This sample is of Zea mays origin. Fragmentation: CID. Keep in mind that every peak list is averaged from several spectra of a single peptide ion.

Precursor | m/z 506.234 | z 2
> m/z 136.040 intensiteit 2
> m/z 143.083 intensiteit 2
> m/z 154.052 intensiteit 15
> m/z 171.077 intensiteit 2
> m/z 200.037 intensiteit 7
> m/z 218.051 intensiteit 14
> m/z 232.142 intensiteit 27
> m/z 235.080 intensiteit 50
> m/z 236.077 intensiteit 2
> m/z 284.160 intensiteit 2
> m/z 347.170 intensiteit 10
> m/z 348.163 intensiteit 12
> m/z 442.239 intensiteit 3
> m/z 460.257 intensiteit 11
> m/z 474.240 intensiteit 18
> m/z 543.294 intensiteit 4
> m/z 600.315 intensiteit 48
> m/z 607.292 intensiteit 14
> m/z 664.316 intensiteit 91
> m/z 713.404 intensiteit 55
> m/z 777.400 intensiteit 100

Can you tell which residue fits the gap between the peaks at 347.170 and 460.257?
That is a gap of 113.087, so it matches leucine or isoleucine (L/I) (residue mass 113.084).

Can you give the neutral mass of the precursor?
Evaluating 2 × (m/z − 1.00728) gives 1010.453 Da.

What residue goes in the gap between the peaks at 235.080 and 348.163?
The two peaks differ by 113.083; this matches leucine or isoleucine (L/I), residue mass 113.084.

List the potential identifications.
SM[Oxidation]IGM[Oxidation]IDGR
Confidence: near certain

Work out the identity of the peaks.
171.077 [b2-CH4SO+] | 232.142 [y2+] | 235.080 [b2+] | 284.160 [b3-CH4SO+] | 347.170 [y3+] | 348.163 [b3+] | 442.239 [y4-H2O+] | 460.257 [y4+] | 474.240 [parent-CH4SO++] | 543.294 [y5-CH4SO+] | 600.315 [y6-CH4SO+] | 607.292 [y5+] | 664.316 [y6+] | 713.404 [y7-CH4SO+] | 777.400 [y7+]

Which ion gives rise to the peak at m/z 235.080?
Ion b2+ is the peak at m/z 235.080: the first 2 residues (SM), charge 1+.

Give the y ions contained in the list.
y2, y3, y4, y5, y6 and y7.

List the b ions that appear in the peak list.
b2 and b3.

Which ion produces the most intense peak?
The peak at m/z 777.400 belongs to y7+, i.e. the last 7 residues (IGMIDGR), charge 1+.